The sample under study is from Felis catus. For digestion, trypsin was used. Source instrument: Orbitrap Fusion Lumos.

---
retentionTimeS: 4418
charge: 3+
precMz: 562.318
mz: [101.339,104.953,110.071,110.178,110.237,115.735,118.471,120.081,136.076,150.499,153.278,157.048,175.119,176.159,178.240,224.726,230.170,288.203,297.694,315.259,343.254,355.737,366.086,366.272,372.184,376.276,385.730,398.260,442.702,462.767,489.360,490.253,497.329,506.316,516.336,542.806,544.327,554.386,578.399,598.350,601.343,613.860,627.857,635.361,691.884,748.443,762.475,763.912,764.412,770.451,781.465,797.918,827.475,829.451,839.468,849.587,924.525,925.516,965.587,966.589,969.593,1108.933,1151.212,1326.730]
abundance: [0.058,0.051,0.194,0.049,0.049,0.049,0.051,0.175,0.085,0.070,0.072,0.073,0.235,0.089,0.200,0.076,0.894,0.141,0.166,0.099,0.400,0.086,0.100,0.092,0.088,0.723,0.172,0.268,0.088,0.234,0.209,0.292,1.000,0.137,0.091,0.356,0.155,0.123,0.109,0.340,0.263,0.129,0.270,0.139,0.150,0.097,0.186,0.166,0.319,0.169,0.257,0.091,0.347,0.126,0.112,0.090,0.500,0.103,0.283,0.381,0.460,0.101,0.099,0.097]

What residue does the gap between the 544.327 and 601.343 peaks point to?
A difference of 57.016 is observed; it matches glycine (G), residue mass 57.021.

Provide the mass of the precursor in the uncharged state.
That works out to 1683.932 Da: (m/z − 1.00728) × 3.

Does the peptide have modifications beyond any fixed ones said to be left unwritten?
Yes, the peptide carries a TMT 6/10/11-plex tag on the N-terminus.

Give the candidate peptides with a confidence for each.
[+229.1629]-MEPLRLDGLQQR [99%]

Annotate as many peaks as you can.
175.119 is y1, 230.170 is whole tag, 490.253 is b2, 542.806 is b7^2, 544.327 is y4, 598.350 is y10^2, 601.343 is y5, 627.857 is b9^2, 691.884 is b10^2, 829.451 is y7, 839.468 is b5-NH3

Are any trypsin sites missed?
1 in total, after R5.